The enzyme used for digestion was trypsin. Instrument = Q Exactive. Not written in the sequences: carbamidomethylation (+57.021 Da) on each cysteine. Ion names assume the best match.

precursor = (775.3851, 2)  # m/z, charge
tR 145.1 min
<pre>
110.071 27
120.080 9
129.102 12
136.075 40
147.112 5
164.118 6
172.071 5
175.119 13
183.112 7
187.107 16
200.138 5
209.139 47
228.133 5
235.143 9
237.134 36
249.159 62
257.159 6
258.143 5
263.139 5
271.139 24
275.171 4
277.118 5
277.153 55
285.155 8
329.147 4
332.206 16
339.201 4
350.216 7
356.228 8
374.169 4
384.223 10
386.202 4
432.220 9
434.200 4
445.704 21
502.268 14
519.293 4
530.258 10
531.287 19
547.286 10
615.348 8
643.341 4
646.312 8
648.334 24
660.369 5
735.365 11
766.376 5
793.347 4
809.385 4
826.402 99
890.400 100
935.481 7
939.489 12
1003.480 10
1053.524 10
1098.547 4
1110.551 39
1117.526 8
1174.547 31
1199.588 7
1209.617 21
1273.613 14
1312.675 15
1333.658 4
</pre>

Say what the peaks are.
| m/z | ion |
|---|---|
| 175.119 | y_1 +R |
| 432.220 | y_3 +QE |
| 531.287 | y_4 +V |
| 646.312 | y_5 +D |
| 793.347 | y_6 +M(ox) |
| 890.400 | y_7 +P |
| 445.704 | y_7 2+ |
| 1003.480 | y_8 +L |
| 1117.526 | y_9 +N |
| 1174.547 | y_10 +G |
| 1273.613 | y_11 +V |
| 277.153 | b_2 +IY |
| 547.286 | b_5 +VGN |
| 660.369 | b_6 +L |
| 826.402 | y_7-CH4SO |
| 939.489 | y_8-CH4SO |
| 1053.524 | y_9-CH4SO |
| 1110.551 | y_10-CH4SO |
| 1209.617 | y_11-CH4SO |
| 530.258 | b_5-NH3 |
| 643.341 | b_6-NH3 |
| 249.159 | a_2 |
| 519.293 | a_5 |
| 766.376 | parent-H2O 2+ |
| 172.071 | int GN |
| 200.138 | int NL-CO |
| 228.133 | int NL |
| 235.143 | int YV-CO |
| 263.139 | int YV |
| 271.139 | int VGN |
| 285.155 | int GNL |
| 384.223 | int VGNL |
| 434.200 | int YVGN |
| 136.075 | immonium Y |

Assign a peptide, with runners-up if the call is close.
IYVGNLPM(ox)DVQER (99%)

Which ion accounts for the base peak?
What appears at m/z 890.400 is y_7, namely the last 7 residues (PMDVQER), charge 1+.

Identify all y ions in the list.
y1, y3, y4, y5, y6, y7, y8, y9, y10 and y11.